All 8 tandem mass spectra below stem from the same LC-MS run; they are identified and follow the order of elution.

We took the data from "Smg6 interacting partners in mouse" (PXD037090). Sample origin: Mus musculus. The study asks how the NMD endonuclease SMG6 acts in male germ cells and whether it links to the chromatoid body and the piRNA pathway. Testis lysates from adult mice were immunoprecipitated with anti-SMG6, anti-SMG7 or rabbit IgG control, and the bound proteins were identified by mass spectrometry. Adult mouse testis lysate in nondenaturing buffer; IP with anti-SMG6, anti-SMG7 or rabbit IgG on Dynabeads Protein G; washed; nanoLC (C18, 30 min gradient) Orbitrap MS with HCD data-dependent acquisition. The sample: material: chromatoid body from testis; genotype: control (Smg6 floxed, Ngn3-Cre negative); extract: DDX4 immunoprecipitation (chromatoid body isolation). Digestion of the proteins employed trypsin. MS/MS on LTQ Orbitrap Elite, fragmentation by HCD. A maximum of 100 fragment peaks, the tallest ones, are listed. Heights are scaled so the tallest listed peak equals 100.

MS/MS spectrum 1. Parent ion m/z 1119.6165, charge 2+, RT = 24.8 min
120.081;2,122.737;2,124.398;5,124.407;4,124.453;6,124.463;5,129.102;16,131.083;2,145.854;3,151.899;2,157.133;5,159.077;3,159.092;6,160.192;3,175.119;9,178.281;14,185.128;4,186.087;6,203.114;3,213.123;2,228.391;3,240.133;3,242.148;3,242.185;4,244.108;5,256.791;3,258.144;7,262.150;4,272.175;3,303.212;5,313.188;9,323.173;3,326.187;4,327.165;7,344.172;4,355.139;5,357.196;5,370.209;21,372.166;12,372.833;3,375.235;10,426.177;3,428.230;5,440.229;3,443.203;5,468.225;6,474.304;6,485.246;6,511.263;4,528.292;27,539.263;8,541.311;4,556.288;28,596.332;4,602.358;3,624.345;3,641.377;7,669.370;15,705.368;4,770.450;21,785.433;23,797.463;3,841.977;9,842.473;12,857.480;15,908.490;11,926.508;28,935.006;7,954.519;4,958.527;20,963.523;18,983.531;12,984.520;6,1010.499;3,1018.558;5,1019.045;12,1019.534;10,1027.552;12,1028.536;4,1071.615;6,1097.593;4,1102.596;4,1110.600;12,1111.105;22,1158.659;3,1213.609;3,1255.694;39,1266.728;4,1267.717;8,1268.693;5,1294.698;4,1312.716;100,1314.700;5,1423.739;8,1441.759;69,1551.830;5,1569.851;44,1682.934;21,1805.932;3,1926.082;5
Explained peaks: y1 +R (175.119); y2 +S (262.150); y3 +L (375.235); y4 +V (474.304); y5 +Q (602.358); y7 +PA (770.450); y8 +S (857.480); y9 +T (958.527); y10 +L (1071.615); y11 +S (1158.659); y12 +P (1255.694); y13 +G (1312.716); y14 +E (1441.759); y15 +K (1569.851); y15 2+ (785.433); y16 +L (1682.934); y16 2+ (841.977); y17 2+ +W (935.006); y18 2+ +G (963.523); y19 2+ +Q (1027.552); b2 +AI (185.128); b3 +Q (313.188); b4 +G (370.209); b5 +W (556.288); b6 +L (669.370); b7 +K (797.463); b8 +E (926.508); b9 +G (983.531); y13-H2O (1294.698); y14-H2O (1423.739); y15-H2O (1551.830); y18-H2O 2+ (954.519); y19-H2O 2+ (1018.558); y19-NH3 2+ (1019.045); b5-NH3 (539.263); b8-H2O (908.490); a2 (157.133); a5 (528.292); a6 (641.377); prec-H2O 2+ (1110.600); prec-NH3 2+ (1111.105); QG internal (186.087); KE-H2O internal (240.133); IQ internal (242.148); LK internal (242.185); GW internal (244.108); KE internal (258.144); QGW internal (372.166); IQGW internal (485.246); immonium W (159.092); y16 2+ M+1 (842.473)
Candidate sequences:
#1 AIQGWLKEGPSLTSPAQVLSR	almost certain
Chemical formula: C100H164N28O30 | Monoisotopic mass: 2237.2168 Da | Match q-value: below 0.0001 | Protein: Triokinase/FMN cyclase (Tkfc, Q8VC30)

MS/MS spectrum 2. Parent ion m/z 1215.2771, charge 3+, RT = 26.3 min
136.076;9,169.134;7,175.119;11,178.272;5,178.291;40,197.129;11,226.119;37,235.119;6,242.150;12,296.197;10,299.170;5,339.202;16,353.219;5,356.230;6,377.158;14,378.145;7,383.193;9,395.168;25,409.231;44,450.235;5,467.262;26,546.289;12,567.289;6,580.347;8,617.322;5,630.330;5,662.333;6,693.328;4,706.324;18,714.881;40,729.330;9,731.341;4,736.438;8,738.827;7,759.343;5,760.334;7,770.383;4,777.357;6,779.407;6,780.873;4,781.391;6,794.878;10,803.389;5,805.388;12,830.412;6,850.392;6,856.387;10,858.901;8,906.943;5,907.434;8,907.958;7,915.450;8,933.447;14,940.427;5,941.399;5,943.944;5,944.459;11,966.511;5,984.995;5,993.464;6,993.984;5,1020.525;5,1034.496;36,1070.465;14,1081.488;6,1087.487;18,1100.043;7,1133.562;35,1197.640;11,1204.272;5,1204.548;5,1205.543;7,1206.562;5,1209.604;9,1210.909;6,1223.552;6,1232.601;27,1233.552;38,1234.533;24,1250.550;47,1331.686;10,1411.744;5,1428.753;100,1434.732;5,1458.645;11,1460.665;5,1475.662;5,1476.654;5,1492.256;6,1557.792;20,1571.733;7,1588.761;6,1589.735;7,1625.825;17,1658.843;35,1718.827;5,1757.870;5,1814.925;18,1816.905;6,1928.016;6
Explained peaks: y1 +R (175.119); y3 +PH (409.231); y4 +H (546.289); y5 +C[+57.0215] (706.324); y6 +V (805.388); y7 +Q (933.447); y8 +T (1034.496); y9 +V (1133.562); y9 2+ (567.289); y11 +VV (1331.686); y12 +P (1428.753); y12 2+ (714.881); y13 +E (1557.792); y13 2+ (779.407); y14 +T (1658.843); y16 +GV (1814.925); y16 2+ (907.958); y17 +L (1928.016); y21 2+ (1197.640); b3 +QEH (395.168); b6 +PGL (662.333); b7 +D (777.357); b8 +Y (940.427); b9 +F (1087.487); b10 +Y (1250.550); b12 +PQ (1475.662); b13 +L (1588.761); b13 2+ (794.878); b14 2+ +Q (858.901); b15 2+ +L (915.450); b16 2+ +G (943.944); y12-NH3 (1411.744); b3-H2O (377.158); b3-NH3 (378.145); b7-H2O (759.343); b7-NH3 (760.334); b9-NH3 (1070.465); b12-NH3 (1458.645); b12-H2O 2+ (729.330); b13-NH3 (1571.733); b14-NH3 2+ (850.392); b15-NH3 2+ (906.943); prec-NH3 3+ (1209.604); PV-CO internal (169.134); PV internal (197.129); PQ internal (226.119); HP internal (235.119); QL internal (242.150); PVV internal (296.197); QLG internal (299.170); PQL internal (339.202); PGLD internal (383.193); PQLQ internal (467.262); PQLQL internal (580.347); PGLDYF internal (693.328); immonium Y (136.076); b12 M+1 (1476.654)
Candidate sequences:
#1 QEHPGLDYFYPQLQLGVTEPVVVTQVC[+57.0215]HPHR	almost certain
Chemical formula: C165H247N45O47S | Monoisotopic mass: 3642.8042 Da | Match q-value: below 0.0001 | Protein: Tudor domain-containing protein 6 (Tdrd6, P61407)

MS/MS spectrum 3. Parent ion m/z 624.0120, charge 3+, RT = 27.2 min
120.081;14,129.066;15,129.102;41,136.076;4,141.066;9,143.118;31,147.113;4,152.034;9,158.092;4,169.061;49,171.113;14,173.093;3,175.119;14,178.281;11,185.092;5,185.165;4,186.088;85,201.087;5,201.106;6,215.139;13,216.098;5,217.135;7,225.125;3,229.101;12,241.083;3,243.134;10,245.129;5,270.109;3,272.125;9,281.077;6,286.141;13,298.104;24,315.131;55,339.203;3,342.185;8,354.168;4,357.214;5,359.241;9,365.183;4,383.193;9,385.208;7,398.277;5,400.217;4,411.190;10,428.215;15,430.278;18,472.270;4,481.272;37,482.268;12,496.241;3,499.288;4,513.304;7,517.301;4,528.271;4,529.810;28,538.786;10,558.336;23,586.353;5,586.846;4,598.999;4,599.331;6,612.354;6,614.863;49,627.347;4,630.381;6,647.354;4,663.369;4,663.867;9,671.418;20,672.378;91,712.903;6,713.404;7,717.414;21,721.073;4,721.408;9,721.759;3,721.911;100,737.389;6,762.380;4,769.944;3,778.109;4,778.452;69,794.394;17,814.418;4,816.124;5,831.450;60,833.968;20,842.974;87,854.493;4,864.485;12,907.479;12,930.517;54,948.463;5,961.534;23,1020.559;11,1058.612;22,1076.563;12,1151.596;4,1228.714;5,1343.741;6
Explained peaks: y1 +R (175.119); y3 +AL (359.241); y4 +A (430.278); y5 +Q (558.336); y6 +L (671.418); y7 +C[+57.0215] (831.450); y8 +V (930.517); y9 +K (1058.612); y9 2+ (529.810); y10 2+ +L (586.353); y11 +G (1228.714); y11 2+ (614.863); y12 +D (1343.741); y12 2+ (672.378); y13 2+ +V (721.911); y14 2+ +L (778.452); y15 2+ +E (842.974); b2 +GQ (186.088); b3 +E (315.131); b4 +L (428.215); y7-NH3 (814.418); y12-H2O 2+ (663.369); y12-NH3 2+ (663.867); y13-H2O 2+ (712.903); y13-NH3 2+ (713.404); y14-NH3 2+ (769.944); y15-H2O 2+ (833.968); b2-NH3 (169.061); b3-NH3 (298.104); b4-NH3 (411.190); a2 (158.092); a4 (400.217); EL-CO internal (215.139); EL-H2O internal (225.125); EL internal (243.134); VDG internal (272.125); LVDG internal (385.208); GLKV internal (398.277)
Candidate sequences:
#1 GQELVDGLKVC[+57.0215]LQAALR	almost certain
Chemical formula: C80H140N24O25S | Monoisotopic mass: 1869.0142 Da | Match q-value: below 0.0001 | Protein: Piwi-like protein 1 (Piwil1, Q9JMB7)
Likely co-fragmented peptide: GIDPFSLDALAK (2+), giving y1 (147.113); b2 (171.113); b3 (286.141); b4 (383.193); y5 (517.301); y6 (630.381); y7 (717.414); y8 (864.485); y9 (961.534); y10 (1076.563)

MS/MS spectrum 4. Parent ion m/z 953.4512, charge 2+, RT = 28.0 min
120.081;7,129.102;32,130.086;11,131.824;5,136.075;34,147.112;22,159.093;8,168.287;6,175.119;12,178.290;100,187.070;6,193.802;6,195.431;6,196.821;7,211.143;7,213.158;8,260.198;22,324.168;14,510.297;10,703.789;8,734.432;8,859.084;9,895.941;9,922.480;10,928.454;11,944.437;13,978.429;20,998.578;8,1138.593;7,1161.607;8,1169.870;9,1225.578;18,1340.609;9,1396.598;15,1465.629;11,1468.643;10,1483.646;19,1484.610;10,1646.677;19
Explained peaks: y1 +K (147.112); y2 +L (260.198); y4 +SY (510.297); y8 (928.454); y15 2+ (895.941); b2 +DA (187.070); b8 (978.429); b12 (1396.598); b13 +S (1483.646); b14 +Y (1646.677); y1-H2O (129.102); y1-NH3 (130.086); b13-H2O (1465.629); prec-H2O 2+ (944.437); immonium F (120.081); immonium Y (136.075)
Candidate sequences:
#1 DAEMDRIFSTTESYLK	highly likely
Chemical formula: C82H128N20O30S | Monoisotopic mass: 1904.8826 Da | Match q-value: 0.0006 | Protein: Nuclear cap-binding protein subunit 1 (Ncbp1, Q3UYV9)

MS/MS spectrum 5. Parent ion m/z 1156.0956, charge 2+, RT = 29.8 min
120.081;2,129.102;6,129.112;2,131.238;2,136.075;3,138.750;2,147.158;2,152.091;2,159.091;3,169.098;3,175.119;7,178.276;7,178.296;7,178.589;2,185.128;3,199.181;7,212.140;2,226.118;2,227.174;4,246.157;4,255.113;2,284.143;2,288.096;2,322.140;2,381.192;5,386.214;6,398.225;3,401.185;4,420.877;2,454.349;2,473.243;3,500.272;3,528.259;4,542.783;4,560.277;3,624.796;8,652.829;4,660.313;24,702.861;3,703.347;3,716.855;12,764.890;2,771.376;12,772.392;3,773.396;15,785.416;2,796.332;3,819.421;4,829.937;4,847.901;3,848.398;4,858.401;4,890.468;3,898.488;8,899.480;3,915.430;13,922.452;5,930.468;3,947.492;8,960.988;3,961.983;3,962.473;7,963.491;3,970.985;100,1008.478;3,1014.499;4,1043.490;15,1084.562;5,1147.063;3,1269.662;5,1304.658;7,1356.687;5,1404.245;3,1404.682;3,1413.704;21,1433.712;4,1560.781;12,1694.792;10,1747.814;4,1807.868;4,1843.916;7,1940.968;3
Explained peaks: y1 +R (175.119); y3 +PN (386.214); y4 +S (473.243); y5 +S (560.277); y7 +PN (771.376); y8 +S (858.401); y9 +G (915.430); y10 +Q (1043.490); y12 +LI (1269.662); y13 +S (1356.687); y14 +G (1413.704); y15 +F (1560.781); y17 +PW (1843.916); y17 2+ (922.452); y18 +P (1940.968); y18 2+ (970.985); y19 2+ +S (1014.499); b2 +LI (227.174); b8 (898.488); y15-NH3 2+ (772.392); y18-H2O 2+ (961.983); y18-NH3 2+ (962.473); a2 (199.181); PPW internal (381.192); PPWF internal (528.259); immonium F (120.081); immonium W (159.091)
Candidate sequences:
#1 LIGSPPWFGSLIQGSPNSSPNR	almost certain
Chemical formula: C104H159N29O31 | Monoisotopic mass: 2310.1757 Da | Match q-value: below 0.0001 | Protein: Inactive serine/threonine-protein kinase TEX14 (Tex14, Q7M6U3)

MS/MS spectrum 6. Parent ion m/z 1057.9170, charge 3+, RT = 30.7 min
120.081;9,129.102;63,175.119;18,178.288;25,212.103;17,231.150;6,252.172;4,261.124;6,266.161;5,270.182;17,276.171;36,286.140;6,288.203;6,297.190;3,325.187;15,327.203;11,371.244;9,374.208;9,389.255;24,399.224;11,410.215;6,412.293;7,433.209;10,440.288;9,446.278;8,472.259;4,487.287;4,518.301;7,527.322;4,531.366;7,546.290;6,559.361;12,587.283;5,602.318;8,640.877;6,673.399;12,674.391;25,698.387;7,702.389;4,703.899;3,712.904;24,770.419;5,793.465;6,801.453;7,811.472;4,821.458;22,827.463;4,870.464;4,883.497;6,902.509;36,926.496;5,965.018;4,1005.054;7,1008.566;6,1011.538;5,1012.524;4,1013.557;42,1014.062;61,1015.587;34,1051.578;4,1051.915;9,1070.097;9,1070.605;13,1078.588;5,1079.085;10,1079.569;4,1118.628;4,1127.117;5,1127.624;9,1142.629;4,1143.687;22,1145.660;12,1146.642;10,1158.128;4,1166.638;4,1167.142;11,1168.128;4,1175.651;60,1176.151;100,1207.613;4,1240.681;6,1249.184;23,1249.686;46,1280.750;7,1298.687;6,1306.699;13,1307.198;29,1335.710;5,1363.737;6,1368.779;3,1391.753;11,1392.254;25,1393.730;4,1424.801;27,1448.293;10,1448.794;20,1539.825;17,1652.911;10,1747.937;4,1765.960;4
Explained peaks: y1 +R (175.119); y2 +L (288.203); y6 (673.399); y7 +Q (801.453); y8 +T (902.509); y9 +I (1015.587); y10 +K (1143.687); y11 +H (1280.750); y11 2+ (640.877); y13 +GS (1424.801); y13 2+ (712.904); y14 +D (1539.825); y14 2+ (770.419); y15 +I (1652.911); y16 2+ +L (883.497); y18 2+ +PY (1013.557); y19 2+ +L (1070.097); y20 2+ +N (1127.117); y21 2+ +P (1175.651); y22 2+ +F (1249.184); y23 2+ +D (1306.699); y25 2+ +GL (1391.753); y26 2+ +L (1448.293); y27 3+ +K (1008.566); b2 +FK (276.171); b3 +L (389.255); b4 +G (446.278); b5 +L (559.361); b6 +D (674.391); b7 +F (821.458); b19 2+ (1078.588); b22 2+ +ITQ (1249.686); y13-H2O 2+ (703.899); y18-NH3 2+ (1005.054); y21-H2O 2+ (1166.638); y21-NH3 2+ (1167.142); b3-H2O (371.244); b10-H2O (1127.624); b22-H2O 2+ (1240.681); a5 (531.366); a7 (793.465); prec-H2O 3+ (1051.578); prec-NH3 3+ (1051.915); PN internal (212.103); PY internal (261.124); HK internal (266.161); GLD internal (286.140); PNL internal (325.187); LPY internal (374.208); LGLD internal (399.224); GSHK internal (410.215); KLGL internal (412.293); GLDF internal (433.209); FPNL internal (472.259); PYLID internal (602.318); PNLPYL internal (698.387); immonium F (120.081); y18 2+ M+1 (1014.062); y19 2+ M+1 (1070.605); b19 2+ M+1 (1079.085); y21 2+ M+1 (1176.151); y23 2+ M+1 (1307.198); y25 2+ M+1 (1392.254); y26 2+ M+1 (1448.794)
Candidate sequences:
#1 FKLGLDFPNLPYLIDGSHKITQSNAILR at M+1	highly likely
Chemical formula: C147H232N38O40 | Monoisotopic mass: 3169.7288 Da

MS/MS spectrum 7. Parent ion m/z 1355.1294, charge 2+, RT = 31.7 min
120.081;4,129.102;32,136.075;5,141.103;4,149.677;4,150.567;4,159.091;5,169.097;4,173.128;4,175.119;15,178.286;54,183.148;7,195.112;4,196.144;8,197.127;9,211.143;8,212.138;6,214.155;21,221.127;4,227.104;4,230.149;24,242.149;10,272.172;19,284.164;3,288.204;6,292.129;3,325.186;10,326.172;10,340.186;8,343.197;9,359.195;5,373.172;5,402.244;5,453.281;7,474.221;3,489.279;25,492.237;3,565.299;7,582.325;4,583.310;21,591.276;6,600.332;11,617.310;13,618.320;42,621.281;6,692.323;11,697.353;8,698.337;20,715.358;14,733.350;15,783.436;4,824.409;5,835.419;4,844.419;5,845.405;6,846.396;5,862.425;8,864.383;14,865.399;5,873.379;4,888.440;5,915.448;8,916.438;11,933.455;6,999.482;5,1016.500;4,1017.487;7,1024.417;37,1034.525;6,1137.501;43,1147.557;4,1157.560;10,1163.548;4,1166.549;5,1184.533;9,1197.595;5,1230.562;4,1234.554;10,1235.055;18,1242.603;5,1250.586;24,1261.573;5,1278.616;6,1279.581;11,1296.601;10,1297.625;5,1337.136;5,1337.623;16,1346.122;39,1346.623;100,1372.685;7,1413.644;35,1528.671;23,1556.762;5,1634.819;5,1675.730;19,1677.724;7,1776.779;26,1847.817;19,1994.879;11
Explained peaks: y1 +R (175.119); y2 +L (288.204); y3 +N (402.244); y4 +S (489.279); y5 +E (618.320); y6 +D (733.350); y7 +M (864.383); y8 +C[+57.0215] (1024.417); y9 +L (1137.501); y10 +I (1250.586); y11 +Y (1413.644); y12 +D (1528.671); y13 +F (1675.730); y14 +T (1776.779); y15 +A (1847.817); y16 +F (1994.879); y20 2+ (1234.554); b2 +QI (242.149); b3 +T (343.197); b5 +KE (600.332); b6 +D (715.358); b7 +F (862.425); b8 +A (933.455); b9 +T (1034.525); b11 +FD (1296.601); b3-H2O (325.186); b3-NH3 (326.172); b4-H2O (453.281); b5-H2O (582.325); b5-NH3 (583.310); b6-H2O (697.353); b6-NH3 (698.337); b7-H2O (844.419); b7-NH3 (845.405); b8-H2O (915.448); b8-NH3 (916.438); b9-H2O (1016.500); b9-NH3 (1017.487); b11-H2O (1278.616); b11-NH3 (1279.581); a2 (214.155); prec-H2O 2+ (1346.122); prec-NH3 2+ (1346.623); TK-H2O internal (212.138); TK internal (230.149); KED internal (373.172); immonium F (120.081); immonium Y (136.075); y20 2+ M+1 (1235.055)
Candidate sequences:
#1 QITKEDFATFDYILC[+57.0215]MDESNLR	almost certain
Chemical formula: C118H181N29O40S2 | Monoisotopic mass: 2708.2462 Da | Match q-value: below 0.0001 | Protein: Low molecular weight phosphotyrosine protein phosphatase (Acp1, Q9D358)

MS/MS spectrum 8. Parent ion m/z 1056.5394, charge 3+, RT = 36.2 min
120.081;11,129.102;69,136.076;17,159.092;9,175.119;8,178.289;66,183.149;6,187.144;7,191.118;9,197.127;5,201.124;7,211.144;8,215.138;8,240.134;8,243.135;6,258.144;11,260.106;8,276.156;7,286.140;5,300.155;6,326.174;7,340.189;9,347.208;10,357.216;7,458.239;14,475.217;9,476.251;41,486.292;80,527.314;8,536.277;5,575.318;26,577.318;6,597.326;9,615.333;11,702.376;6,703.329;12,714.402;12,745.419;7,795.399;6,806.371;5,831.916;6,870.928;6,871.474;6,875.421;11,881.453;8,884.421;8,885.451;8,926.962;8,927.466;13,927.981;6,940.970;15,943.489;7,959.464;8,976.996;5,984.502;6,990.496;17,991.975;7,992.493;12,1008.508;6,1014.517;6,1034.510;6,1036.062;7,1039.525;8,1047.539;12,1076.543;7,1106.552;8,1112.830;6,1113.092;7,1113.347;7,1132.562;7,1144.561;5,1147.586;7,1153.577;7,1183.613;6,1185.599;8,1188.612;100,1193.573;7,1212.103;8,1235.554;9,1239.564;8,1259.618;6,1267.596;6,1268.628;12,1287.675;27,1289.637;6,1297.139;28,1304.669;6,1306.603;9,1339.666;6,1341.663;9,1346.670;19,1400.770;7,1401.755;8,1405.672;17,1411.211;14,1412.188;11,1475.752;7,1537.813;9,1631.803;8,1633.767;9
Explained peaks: y2 +EK (276.156); y4 +PL (486.292); y5 +E (615.333); y6 +V (714.402); y8 +YD (992.493); y10 +PV (1188.612); y11 +V (1287.675); y12 +L (1400.770); y13 +H (1537.813); y17 2+ (1008.508); y19 2+ +FM (1147.586); y20 2+ +E (1212.103); y21 2+ +I (1268.628); y22 2+ +G (1297.139); y23 2+ +V (1346.670); y24 2+ +E (1411.211); b3 +AFK (347.208); b4 +E (476.251); b5 +V (575.318); b7 +GI (745.419); b11 (1267.596); b15 2+ (884.421); b16 2+ +L (940.970); b17 2+ +V (990.496); b23 2+ (1341.663); y1-H2O (129.102); y2-H2O (258.144); y5-H2O (597.326); y15-H2O 2+ (885.451); y21-H2O 2+ (1259.618); b4-H2O (458.239); b15-H2O 2+ (875.421); a2 (191.118); PL-CO internal (183.149); VP internal (197.127); PL internal (211.144); IE-CO internal (215.138); IE internal (243.135); EVG internal (286.140); GIE internal (300.155); EPL internal (340.189); KEV internal (357.216); PVYD internal (475.217); PVYDVE internal (703.329); immonium F (120.081); immonium Y (136.076)
Candidate sequences:
#1 AFKEVGIEFMDLYSHLVPVYDVEPLEK	almost certain
Chemical formula: C149H223N31O43S | Monoisotopic mass: 3166.5937 Da | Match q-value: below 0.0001 | Protein: Pre-mRNA-processing-splicing factor 8 (Prpf8, Q99PV0)